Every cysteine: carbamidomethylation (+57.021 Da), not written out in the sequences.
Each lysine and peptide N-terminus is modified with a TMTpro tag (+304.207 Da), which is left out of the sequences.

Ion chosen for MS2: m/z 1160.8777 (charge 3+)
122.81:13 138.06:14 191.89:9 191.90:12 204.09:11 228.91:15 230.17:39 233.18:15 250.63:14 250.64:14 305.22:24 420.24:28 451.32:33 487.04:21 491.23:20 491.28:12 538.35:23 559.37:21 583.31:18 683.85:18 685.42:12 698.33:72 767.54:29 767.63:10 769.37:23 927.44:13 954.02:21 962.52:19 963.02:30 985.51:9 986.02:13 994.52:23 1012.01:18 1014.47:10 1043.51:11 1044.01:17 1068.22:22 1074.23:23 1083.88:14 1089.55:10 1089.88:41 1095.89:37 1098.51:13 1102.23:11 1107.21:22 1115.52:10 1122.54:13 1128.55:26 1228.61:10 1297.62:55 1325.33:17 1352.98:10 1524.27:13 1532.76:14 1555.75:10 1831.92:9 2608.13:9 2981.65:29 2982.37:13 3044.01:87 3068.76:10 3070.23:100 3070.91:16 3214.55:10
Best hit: DYN[Deamidated]AS[Phospho]ASTISPPS[Phospho]SM[Oxidation]EEDKFSK
Reliability: 90%
Theoretical neutral mass: 3479.5914 Da
Precursor mass error: +5.7 ppm
Matched intensity: 27%
Backbone bonds with an ion: 9 of 21
Source protein: Microtubule-associated protein 1B (Map1b, P14873)
Residues whose order the peaks leave open: S5-S10, P11-D18
Labelled peaks: b3 698.33; b10-H3PO4 1297.62; y1 451.32; b1 420.24; tag ion 305.22; b4 769.37; y2 538.35; y12-H3PO4 2+ 994.52; y4 2+ 559.37; b2 583.31; y12 2+ 13C 1044.01; y3 685.42; y12 2+ 1043.51; y16-H2O 2+ 1228.61

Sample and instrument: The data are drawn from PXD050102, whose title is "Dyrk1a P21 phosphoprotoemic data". The sample analysed here came from Mus musculus. The sample: material: whole brain; time: postnatal day 21; extract: phosphopeptide immunoaffinity enrichment. Digestion enzyme: trypsin. Acquisition: HCD on Orbitrap Fusion.